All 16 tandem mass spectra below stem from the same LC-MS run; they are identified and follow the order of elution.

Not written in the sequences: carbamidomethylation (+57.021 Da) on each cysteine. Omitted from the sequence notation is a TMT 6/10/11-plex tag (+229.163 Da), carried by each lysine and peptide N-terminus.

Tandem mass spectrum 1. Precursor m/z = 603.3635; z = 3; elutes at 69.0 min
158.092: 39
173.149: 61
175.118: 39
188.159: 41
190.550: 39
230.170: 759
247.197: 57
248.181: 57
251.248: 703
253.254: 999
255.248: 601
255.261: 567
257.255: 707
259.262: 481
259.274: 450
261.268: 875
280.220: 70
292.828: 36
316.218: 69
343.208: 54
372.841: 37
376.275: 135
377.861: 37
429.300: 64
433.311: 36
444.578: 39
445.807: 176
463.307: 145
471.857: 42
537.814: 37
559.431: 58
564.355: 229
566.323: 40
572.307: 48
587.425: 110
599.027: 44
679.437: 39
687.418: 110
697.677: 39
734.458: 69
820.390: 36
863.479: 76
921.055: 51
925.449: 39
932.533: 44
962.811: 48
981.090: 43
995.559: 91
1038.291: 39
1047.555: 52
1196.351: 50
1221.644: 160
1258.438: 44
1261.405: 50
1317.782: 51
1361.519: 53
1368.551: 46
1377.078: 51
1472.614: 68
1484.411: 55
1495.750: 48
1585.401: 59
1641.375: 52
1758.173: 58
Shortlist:
  KPESSSGLTSK, fairly confident
Mods: only the fixed ones; Chemical formula: C70[13C]12H141N16[15N]3O25; Residues the ladder does not order: P2-E3
Labelled peaks:
y1	376.28
y2	463.31
y3	564.36
y5	734.46
y8	995.56
y10	1221.64
b1	587.43
b6++	537.81
b7++	566.32
a1	559.43
tag ion	230.17

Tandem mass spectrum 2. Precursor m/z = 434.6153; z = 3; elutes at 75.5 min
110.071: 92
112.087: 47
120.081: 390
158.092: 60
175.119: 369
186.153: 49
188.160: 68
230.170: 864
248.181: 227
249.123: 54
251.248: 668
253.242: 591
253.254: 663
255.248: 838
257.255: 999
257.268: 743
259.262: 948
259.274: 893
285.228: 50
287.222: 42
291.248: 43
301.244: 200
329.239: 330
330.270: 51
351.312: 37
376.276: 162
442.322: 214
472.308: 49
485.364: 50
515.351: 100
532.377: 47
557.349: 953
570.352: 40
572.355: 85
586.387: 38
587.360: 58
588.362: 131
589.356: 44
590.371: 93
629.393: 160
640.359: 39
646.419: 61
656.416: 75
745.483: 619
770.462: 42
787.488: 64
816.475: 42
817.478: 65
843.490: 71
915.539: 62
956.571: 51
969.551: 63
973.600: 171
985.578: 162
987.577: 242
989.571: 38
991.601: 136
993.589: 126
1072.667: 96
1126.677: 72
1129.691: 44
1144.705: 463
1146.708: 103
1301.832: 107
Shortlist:
  VLDVNKR, confident
Mods: only the fixed ones; Chemical formula: C52[13C]8H106N14[15N]2O15; Residues the ladder does not order: none
Labelled peaks:
y1	175.12
y2	532.38
y3	646.42
y4	745.48
y6	973.60
b1	329.24
b2	442.32
b3	557.35
b4	656.42
b5	770.46
y1-NH3	158.09
y2-NH3	515.35
y3-NH3	629.39
y5-NH3	843.49
y6-NH3	956.57
a1	301.24
precursor	1301.83
immonium R-NH3	112.09
tag ion	230.17

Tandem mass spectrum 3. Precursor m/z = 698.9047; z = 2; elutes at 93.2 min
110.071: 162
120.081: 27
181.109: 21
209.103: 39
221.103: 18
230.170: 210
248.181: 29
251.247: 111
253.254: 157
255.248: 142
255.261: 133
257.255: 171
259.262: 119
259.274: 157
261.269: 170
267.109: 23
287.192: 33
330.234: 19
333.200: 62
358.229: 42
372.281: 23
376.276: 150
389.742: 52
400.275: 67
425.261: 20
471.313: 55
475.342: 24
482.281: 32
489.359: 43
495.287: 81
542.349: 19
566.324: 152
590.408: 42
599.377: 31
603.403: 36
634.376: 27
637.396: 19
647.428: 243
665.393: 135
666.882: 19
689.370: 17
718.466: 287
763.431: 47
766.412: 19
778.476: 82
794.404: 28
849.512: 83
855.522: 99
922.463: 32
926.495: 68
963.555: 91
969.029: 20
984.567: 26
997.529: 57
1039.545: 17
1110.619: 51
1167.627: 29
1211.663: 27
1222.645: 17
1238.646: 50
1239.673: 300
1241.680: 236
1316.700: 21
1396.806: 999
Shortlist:
  GLAYCGAVK, fairly confident
Mods: only the fixed ones; Chemical formula: C57[13C]8H107N13[15N]2O16S; Residues the ladder does not order: G6-A7
Labelled peaks:
y1	376.28
y2	475.34
y4	603.40
y5	763.43
y6	926.50
y7	997.53
y8	1110.62
b1	287.19
b2	400.28
b3	471.31
b4	634.38
b5	794.40
b7	922.46
a2	372.28
a5	766.41
precursor	1396.81
tag ion	230.17
Probably mixed in: QHAVLANFEHAGTLK [z=3] - y2 489.36, b2 495.29, b3 566.32, y3 590.41, y4 647.43, b4 665.39, y5 718.47, b5 778.48, b6 849.51, y6 855.52, b7 963.56, y7 984.57, b9 1239.67

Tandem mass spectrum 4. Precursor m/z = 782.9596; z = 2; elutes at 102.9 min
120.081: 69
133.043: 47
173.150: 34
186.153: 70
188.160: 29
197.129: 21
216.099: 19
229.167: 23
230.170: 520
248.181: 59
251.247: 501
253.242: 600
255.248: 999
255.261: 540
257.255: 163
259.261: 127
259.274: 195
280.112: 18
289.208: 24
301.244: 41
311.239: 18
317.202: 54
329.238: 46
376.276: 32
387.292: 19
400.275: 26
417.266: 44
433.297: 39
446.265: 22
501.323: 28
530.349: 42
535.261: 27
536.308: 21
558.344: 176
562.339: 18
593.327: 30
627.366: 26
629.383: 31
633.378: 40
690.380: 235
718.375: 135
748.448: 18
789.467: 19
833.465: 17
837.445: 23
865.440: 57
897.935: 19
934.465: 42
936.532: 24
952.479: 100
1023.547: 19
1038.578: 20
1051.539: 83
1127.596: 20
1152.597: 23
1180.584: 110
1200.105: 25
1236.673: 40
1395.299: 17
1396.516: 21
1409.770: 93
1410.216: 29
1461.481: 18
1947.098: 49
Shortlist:
  VATQFGVAEGK, fairly confident
Mods: only the fixed ones; Chemical formula: C65[13C]8H119N15[15N]2O20; Residues the ladder does not order: none
Labelled peaks:
y1	376.28
y2	433.30
y3	562.34
y4	633.38
y6	789.47
y7	936.53
y10	1236.67
b1	329.24
b2	400.28
b3	501.32
b4	629.38
b6	833.47
a1	301.24
immonium F	120.08
tag ion	230.17

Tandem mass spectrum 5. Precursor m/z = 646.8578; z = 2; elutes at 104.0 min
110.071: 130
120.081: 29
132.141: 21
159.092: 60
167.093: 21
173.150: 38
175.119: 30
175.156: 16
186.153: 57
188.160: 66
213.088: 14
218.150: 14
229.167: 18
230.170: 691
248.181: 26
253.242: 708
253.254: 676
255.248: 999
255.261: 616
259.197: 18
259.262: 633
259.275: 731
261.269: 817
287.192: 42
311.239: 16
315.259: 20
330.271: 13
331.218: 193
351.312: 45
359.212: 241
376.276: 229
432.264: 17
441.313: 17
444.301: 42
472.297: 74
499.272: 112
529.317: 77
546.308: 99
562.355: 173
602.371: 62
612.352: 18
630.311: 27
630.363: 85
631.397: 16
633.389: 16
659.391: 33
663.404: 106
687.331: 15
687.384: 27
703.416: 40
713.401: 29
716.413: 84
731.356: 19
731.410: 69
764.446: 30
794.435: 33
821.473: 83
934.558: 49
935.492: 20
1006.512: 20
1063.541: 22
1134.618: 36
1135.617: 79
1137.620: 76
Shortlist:
  GPDMTWK, fairly confident
Mods: only the fixed ones; Chemical formula: C53[13C]8H95N11[15N]2O15S; Residues the ladder does not order: P2-D3
Labelled peaks:
y1	376.28
y2	562.36
y3	663.40
y4	794.44
y6	1006.51
b1	287.19
b3	499.27
b4	630.31
b5	731.36
a1	259.20
immonium W	159.09
tag ion	230.17

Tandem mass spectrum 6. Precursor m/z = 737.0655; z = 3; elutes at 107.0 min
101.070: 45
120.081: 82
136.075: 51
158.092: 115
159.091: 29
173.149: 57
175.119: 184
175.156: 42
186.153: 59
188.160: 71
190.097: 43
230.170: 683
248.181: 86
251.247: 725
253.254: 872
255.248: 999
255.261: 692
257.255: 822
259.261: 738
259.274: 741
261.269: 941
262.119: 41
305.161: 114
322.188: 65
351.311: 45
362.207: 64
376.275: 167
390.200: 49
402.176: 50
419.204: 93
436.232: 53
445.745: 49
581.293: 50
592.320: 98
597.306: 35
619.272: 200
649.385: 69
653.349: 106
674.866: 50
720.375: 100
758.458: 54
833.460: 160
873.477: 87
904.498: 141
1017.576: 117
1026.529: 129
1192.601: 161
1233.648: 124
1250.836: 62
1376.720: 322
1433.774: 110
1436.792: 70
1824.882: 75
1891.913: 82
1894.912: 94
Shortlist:
  CNDKSELAIQGVNFR, confident
Mods: only the fixed ones; Chemical formula: C89[13C]8H159N25[15N]2O29S; Residues the ladder does not order: N2-D3, S5-E6, G11-V12
Labelled peaks:
y1	175.12
y2	322.19
y3	436.23
y5	592.32
y6	720.38
y7	833.46
y8	904.50
y9	1017.58
y11	1233.65
b1	390.20
b3	619.27
b6	1192.60
b7++	653.35
b8	1376.72
y1-NH3	158.09
y2-NH3	305.16
y3-NH3	419.20
a1	362.21
immonium Q	101.07
immonium F	120.08
tag ion	230.17

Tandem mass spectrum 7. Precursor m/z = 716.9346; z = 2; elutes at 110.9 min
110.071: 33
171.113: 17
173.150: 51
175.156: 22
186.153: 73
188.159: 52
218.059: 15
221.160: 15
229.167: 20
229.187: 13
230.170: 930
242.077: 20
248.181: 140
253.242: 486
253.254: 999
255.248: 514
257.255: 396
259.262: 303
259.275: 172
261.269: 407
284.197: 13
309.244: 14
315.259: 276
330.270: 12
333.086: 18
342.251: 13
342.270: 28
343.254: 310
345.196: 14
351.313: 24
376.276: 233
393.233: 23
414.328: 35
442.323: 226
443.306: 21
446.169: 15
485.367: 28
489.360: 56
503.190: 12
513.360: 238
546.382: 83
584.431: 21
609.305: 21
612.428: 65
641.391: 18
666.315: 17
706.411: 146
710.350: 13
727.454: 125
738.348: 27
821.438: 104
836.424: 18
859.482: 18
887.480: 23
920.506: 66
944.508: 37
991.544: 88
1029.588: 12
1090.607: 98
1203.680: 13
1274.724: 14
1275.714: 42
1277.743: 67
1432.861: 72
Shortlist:
  IVAVDCGIK, confident
Mods: only the fixed ones; Chemical formula: C58[13C]8H115N13[15N]2O17S; Residues the ladder does not order: none
Labelled peaks:
y1	376.28
y2	489.36
y3	546.38
y4	706.41
y5	821.44
y6	920.51
y7	991.54
y8	1090.61
b1	343.25
b2	442.32
b3	513.36
b4	612.43
b5	727.45
b6	887.48
b7	944.51
y4-NH3++	345.20
a1	315.26
a2	414.33
a3	485.37
a4	584.43
precursor	1432.86
int DCG	333.09
int AVDC	446.17
tag ion	230.17

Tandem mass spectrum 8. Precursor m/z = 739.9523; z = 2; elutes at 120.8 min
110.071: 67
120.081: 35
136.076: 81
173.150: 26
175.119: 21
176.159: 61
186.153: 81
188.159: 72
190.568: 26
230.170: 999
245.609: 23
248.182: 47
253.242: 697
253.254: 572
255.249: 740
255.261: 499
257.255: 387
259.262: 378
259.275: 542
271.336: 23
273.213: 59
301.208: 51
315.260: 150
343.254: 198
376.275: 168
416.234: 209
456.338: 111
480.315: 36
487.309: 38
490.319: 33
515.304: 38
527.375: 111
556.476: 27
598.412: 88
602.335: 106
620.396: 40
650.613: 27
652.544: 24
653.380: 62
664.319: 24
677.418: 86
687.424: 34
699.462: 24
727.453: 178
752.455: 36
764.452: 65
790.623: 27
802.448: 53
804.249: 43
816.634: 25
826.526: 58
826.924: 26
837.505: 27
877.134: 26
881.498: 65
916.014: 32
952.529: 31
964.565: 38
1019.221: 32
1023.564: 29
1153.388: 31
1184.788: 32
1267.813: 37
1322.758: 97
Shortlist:
  LLAAEVYNK, confident
Mods: only the fixed ones; Chemical formula: C63[13C]8H117N13[15N]2O18; Residues the ladder does not order: none
Labelled peaks:
y1	376.28
y2	490.32
y3	653.38
y4	752.46
y5	881.50
y6	952.53
y7	1023.56
b1	343.25
b2	456.34
b3	527.38
b4	598.41
b5	727.45
b6	826.53
a1	315.26
a5	699.46
immonium Y	136.08
tag ion	230.17

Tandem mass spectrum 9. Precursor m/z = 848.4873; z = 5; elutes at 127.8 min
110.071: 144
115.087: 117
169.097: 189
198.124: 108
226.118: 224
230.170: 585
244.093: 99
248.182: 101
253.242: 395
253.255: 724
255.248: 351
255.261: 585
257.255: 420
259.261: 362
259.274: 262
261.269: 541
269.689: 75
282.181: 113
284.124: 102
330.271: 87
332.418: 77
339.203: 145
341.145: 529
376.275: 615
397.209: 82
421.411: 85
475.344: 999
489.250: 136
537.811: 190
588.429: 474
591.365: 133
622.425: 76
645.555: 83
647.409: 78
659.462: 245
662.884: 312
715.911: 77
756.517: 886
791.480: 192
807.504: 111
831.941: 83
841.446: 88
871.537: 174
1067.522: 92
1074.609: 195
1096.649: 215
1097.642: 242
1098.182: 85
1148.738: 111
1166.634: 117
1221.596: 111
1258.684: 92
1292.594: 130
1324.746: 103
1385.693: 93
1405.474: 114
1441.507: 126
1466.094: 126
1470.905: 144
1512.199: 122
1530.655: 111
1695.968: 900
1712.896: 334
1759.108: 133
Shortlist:
  GSDIKDLHVCEPPKPQPLQTTLPQDPAIVK, fairly confident
Mods: only the fixed ones; Chemical formula: C179[13C]16H321N43[15N]4O54S; Residues the ladder does not order: G1-D3, I4-D6, L7-H8, V9-E11, P12-L22, P23-Q24
Labelled peaks:
y1	376.28
y2	475.34
y3	588.43
y4	659.46
y5	756.52
y6	871.54
y8	1096.65
b3	489.25
b6	1074.61
b6++	537.81
b8	1324.75
b8++	662.88
b11	1712.90
int PAI	282.18
int DPA	284.12
int QPL	339.20
int PQD	341.15
int DPAI	397.21
immonium H	110.07
tag ion	230.17

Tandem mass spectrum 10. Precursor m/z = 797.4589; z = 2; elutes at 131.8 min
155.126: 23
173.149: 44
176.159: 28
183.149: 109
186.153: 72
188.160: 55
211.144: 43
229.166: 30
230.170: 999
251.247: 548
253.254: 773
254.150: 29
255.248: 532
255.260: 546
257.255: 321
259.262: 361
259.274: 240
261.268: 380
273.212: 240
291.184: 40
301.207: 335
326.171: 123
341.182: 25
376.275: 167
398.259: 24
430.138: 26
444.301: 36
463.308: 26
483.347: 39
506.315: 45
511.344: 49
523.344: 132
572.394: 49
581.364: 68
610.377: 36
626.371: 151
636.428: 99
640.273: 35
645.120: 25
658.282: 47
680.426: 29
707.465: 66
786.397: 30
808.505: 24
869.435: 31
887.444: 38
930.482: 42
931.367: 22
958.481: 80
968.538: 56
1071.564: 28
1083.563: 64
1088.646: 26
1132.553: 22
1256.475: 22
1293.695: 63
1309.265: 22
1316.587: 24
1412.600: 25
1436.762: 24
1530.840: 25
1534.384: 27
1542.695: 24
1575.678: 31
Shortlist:
  APIDCTALFK, confident
Mods: only the fixed ones; Chemical formula: C67[13C]8H122N14[15N]2O19S; Residues the ladder does not order: none
Labelled peaks:
y1	376.28
y2	523.34
y3	636.43
y4	707.47
y5	808.51
y6	968.54
y7	1083.56
y9	1293.70
b1	301.21
b2	398.26
b3	511.34
b4	626.37
b5	786.40
b6	887.44
b7	958.48
b8	1071.56
y2-NH3	506.32
b6-H2O	869.44
a1	273.21
a3	483.35
int PID	326.17
int PIDCTA	658.28
tag ion	230.17

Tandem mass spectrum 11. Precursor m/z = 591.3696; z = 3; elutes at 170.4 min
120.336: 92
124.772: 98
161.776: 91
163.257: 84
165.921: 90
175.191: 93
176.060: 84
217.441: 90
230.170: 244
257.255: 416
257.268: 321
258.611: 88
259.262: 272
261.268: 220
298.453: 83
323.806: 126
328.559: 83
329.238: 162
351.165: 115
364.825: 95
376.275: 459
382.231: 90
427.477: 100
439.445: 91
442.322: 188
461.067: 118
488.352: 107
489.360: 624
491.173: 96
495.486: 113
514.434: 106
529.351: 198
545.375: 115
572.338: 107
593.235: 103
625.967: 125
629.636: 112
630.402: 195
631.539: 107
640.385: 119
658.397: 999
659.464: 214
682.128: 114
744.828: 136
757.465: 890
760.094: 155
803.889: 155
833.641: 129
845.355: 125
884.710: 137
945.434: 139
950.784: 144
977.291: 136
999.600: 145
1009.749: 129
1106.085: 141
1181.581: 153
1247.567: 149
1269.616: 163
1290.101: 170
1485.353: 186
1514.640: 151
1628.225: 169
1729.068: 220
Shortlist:
  VLSEVIENGLLK, confident
Mods: only the fixed ones; Chemical formula: C75[13C]8H144N16[15N]2O23; Residues the ladder does not order: I6-E7, G9-L10
Labelled peaks:
y1	376.28
y2	489.36
y4	659.46
b1	329.24
b2	442.32
b3	529.35
b4	658.40
b5	757.47
b7	999.60
b4-H2O	640.39
a4	630.40
tag ion	230.17

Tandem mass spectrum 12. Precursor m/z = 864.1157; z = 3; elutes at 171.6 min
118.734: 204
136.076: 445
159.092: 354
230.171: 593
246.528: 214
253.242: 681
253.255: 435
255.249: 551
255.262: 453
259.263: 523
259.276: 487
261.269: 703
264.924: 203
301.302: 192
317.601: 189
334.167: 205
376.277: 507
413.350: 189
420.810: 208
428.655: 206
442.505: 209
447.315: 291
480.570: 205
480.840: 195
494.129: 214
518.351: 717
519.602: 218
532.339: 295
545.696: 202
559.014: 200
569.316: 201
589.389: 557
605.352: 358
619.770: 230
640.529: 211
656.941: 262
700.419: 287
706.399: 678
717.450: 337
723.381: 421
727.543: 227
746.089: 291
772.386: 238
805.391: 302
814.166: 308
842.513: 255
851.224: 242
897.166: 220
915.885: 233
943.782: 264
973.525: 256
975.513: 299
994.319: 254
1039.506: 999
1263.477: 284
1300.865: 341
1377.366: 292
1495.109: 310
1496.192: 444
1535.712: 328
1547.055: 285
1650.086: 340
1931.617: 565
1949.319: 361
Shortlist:
  LFDTWM(ox)YQESDLVQAAAK, fairly confident
Mods: oxidation on M6; Chemical formula: C112[13C]8H182N24[15N]2O35S; Residues the ladder does not order: L1-D3, W5-M6, Y7-V13
Labelled peaks:
y1	376.28
y2	447.32
y3	518.35
y4	589.39
y5	717.45
b3	605.35
b4	706.40
b6	1039.51
y5-NH3	700.42
b6-CH4SO	975.51
immonium Y	136.08
immonium W	159.09
tag ion	230.17

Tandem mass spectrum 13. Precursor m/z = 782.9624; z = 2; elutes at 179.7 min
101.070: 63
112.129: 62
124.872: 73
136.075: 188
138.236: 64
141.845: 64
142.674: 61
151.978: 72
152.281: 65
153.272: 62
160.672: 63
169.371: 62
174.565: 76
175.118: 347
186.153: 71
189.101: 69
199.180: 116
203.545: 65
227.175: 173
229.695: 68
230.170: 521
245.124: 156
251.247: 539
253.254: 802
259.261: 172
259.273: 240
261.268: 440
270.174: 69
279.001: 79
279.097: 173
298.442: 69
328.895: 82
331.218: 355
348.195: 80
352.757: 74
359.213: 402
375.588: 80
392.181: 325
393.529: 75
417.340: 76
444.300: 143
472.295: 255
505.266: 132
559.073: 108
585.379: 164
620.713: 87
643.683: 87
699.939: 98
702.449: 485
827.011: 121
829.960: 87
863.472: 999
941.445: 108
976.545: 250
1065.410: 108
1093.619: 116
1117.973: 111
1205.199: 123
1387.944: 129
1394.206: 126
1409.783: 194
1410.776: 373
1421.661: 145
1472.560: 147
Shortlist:
  EILYDLLLTSR, confident
Mods: only the fixed ones; Chemical formula: C69[13C]4H122N15[15N]O21; Residues the ladder does not order: Y4-D5, L7-S10
Labelled peaks:
y1	175.12
y6	702.45
y9	1093.62
b1	359.21
b2	472.30
b3	585.38
b5	863.47
b6	976.55
y2-NH3	245.12
a1	331.22
a2	444.30
int LYD	392.18
int ILYD	505.27
immonium Y	136.08
tag ion	230.17

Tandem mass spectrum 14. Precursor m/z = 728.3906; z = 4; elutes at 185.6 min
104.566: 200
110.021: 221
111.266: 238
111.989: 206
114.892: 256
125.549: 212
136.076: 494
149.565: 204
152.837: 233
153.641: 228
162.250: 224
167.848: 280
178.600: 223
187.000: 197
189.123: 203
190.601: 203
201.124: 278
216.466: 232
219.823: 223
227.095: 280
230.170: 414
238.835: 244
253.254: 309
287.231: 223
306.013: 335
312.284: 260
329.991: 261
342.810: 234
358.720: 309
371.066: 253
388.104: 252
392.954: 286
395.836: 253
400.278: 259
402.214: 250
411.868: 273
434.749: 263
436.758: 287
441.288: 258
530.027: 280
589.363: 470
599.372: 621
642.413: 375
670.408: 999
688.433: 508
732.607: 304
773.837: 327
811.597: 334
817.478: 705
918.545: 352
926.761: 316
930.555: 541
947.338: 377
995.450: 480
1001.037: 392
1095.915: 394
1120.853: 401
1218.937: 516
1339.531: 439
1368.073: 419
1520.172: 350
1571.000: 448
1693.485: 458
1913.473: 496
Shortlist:
  LQQAVGSTCIVTESNYLEVITSLR, fairly confident
Mods: only the fixed ones; Chemical formula: C123[13C]4H213N32[15N]O42S; Residues the ladder does not order: L1-Q3, V5-Y16, I20-R24
Labelled peaks:
y5	589.36
y6	688.43
y7	817.48
y8	930.56
b3	599.37
b4	670.41
a4	642.41
immonium Y	136.08
tag ion	230.17

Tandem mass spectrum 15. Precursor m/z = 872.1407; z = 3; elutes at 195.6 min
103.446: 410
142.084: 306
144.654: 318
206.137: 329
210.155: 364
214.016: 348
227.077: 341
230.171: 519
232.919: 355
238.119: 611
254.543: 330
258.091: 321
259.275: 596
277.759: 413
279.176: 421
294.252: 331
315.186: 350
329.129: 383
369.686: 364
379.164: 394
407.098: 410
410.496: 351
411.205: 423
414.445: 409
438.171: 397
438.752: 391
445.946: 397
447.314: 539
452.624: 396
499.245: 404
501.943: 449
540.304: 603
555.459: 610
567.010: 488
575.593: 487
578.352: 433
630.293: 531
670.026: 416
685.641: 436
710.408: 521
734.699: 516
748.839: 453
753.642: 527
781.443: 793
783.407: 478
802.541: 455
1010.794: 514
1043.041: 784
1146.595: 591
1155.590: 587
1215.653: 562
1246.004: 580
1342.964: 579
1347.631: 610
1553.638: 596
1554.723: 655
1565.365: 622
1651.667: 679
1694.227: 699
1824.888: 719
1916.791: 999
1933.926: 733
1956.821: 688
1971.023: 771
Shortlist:
  YFVAATDSAVPCAILLDMAK, fairly confident
Mods: only the fixed ones; Chemical formula: C113[13C]8H194N24[15N]2O33S2; Residues the ladder does not order: Y1-F2, V3-A4, T6-A9, V10-D17, A19-K20
Labelled peaks:
y2	447.31
y3	578.35
b2	540.30
b4	710.41
b5	781.44
b9	1155.59
tag ion	230.17

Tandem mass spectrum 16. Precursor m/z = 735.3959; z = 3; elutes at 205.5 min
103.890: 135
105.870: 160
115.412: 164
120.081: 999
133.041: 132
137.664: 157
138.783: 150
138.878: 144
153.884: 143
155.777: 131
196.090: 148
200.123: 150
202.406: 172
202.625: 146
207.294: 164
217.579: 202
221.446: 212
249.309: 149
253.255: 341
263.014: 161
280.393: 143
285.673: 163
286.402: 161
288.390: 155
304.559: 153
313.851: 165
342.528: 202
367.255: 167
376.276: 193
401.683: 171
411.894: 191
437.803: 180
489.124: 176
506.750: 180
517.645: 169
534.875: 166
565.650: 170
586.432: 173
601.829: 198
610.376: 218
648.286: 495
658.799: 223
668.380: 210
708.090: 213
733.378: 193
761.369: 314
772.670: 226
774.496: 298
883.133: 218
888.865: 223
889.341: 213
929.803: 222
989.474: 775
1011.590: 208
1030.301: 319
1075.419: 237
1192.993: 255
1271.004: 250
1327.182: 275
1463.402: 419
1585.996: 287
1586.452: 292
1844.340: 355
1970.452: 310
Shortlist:
  ECEIIDFFFPSTLK, fairly confident
Mods: only the fixed ones; Chemical formula: C98[13C]8H160N18[15N]2O28S; Residues the ladder does not order: E1-E3, I5-D6, P10-L13
Labelled peaks:
y1	376.28
y5	774.50
b3	648.29
b4	761.37
b6	989.47
a4	733.38
immonium F	120.08
immonium C(cam)	133.04

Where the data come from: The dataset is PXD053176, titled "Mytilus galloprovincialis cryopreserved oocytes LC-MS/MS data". Taxonomy: Mytilus galloprovincialis. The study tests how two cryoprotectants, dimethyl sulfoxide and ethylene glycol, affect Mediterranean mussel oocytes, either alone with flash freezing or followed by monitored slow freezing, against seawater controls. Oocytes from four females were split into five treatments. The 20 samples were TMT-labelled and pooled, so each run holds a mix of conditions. Cleaved with trypsin. The measurements were made on LTQ Orbitrap Elite.